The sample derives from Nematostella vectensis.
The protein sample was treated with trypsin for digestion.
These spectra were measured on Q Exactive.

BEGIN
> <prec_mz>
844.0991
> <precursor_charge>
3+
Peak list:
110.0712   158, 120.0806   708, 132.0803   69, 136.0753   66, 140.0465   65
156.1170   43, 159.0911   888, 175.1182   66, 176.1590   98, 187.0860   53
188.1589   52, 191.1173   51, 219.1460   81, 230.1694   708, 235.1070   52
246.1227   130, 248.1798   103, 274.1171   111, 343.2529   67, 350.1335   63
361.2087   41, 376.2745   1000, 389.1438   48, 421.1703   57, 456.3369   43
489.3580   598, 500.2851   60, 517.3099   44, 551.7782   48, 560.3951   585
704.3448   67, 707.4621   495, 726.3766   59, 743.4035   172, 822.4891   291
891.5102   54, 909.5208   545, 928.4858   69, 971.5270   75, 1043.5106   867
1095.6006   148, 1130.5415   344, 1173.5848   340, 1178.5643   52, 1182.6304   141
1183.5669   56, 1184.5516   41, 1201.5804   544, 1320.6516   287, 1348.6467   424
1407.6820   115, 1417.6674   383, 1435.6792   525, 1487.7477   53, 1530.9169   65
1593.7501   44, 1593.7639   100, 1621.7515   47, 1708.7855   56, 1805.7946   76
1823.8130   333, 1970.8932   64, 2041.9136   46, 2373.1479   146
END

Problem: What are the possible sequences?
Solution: (tmt)-MRPEGQDSAFSWSDFAIK(tmt)
Certainty: firm, 99%

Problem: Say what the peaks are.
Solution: 120.08 F immonium; 159.09 W immonium; 230.17 tag ion; 235.11 internal FS; 246.12 internal SW-CO; 274.12 internal SW; 350.13 internal SDF; 361.21 b1; 376.27 y1; 389.14 internal WSD; 421.17 internal DSAF; 489.36 y2; 500.29 b2-NH3; 517.31 b2; 560.40 y3; 707.46 y4; 726.38 b4-NH3; 743.40 b4; 822.49 y5; 891.51 y6-H2O; 909.52 y6; 928.49 b6; 1043.51 b7; 1095.60 y7; 1130.54 b8; 1173.58 a9; 1182.63 y8; 1183.57 b9-H2O; 1184.55 b9-NH3; 1201.58 b9; 1320.65 a10; 1348.65 b10; 1407.68 a11; 1417.67 b11-H2O; 1435.68 b11; 1593.76 a12; 1621.75 b12; 1708.79 b13; 1805.79 b14-H2O; 1823.81 b14; 1970.89 b15; 2041.91 b16

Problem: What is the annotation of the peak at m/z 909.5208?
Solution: m/z: 909.5208 | Ion: y6 | Description: the last 6 residues (SDFAIK), charge 1+

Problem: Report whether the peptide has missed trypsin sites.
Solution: Zero missed sites.

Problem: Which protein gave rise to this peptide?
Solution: Methionine--tRNA ligase, cytoplasmic (NEMVEDRAFT_v1g10320, A7SPM9), residues 362 to 379.

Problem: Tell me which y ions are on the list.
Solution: y1, y2, y3, y4, y5, y6, y7 and y8.